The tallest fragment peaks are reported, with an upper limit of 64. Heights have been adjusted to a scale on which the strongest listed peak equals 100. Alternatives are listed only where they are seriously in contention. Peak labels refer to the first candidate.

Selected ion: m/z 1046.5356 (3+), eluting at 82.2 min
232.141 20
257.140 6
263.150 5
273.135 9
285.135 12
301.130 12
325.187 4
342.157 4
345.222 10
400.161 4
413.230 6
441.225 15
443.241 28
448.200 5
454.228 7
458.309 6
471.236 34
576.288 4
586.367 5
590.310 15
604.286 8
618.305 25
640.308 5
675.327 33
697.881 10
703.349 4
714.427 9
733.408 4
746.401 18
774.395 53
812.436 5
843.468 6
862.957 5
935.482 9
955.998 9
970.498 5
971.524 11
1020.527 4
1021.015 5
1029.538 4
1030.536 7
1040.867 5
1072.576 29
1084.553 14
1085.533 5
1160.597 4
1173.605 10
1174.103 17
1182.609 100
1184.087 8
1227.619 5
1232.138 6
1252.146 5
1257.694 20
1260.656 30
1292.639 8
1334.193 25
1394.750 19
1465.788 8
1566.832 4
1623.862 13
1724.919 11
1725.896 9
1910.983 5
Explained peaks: y2 +GR = 232.14; y3 +I = 345.22; y4 +L = 458.31; y5 +Q = 586.37; y6 +Q = 714.43; y7 +E = 843.47; y8 +Q = 971.52; y9 +T = 1072.58; y10 +K(+57.02) = 1257.69; y11 +H = 1394.75; y11(2+) = 697.88; y12 +A = 1465.79; y12(2+) = 733.41; y13 +T = 1566.83; y14 +G = 1623.86; y14(2+) = 812.44; y15 +T = 1724.92; y15(2+) = 862.96; y16 +W = 1910.98; y16(2+) = 956.00; y17(2+) +E = 1020.53; y19(2+) +GA = 1084.55; y21(2+) +PV = 1182.61; y22(2+) +V = 1232.14; y23(2+) +G = 1260.66; y24(2+) +F = 1334.19; y25(3+) +H = 935.48; b4 = 471.24; b5 +F = 618.31; b6 +G = 675.33; b7 +V = 774.40; b12 = 1227.62; y7-H2O(2+) = 413.23; y21-H2O(2+) = 1173.61; y21-NH3(2+) = 1174.10; y23-NH3(2+) = 1252.15; a4 = 443.24; a5 = 590.31; a7 = 746.40; parent-NH3(3+) = 1040.87; internal HF-CO = 257.14; internal YH-CO = 273.14; internal HF = 285.14; internal YH = 301.13; internal PVGA = 325.19; internal HFG = 342.16; internal HFGV = 441.23; internal YHF = 448.20; internal PVGAE = 454.23; internal PVGAEW = 640.31
Possible peptides: {"VAYHFGVPVGAEWTGTAHK(+57.02)TQEQQLIGR": "high, 90%"}
Modified residues: carbamidomethylation on K19
Precursor error: +0.2 ppm

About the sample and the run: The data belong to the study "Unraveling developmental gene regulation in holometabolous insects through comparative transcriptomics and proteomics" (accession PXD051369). The analysed material came from Bombyx mori. Sample details: material: whole animal; time: egg, freshly laid (white); stage: egg. Digestion was done with trypsin. Acquisition details: instrument Orbitrap Exploris 480, fragmentation HCD.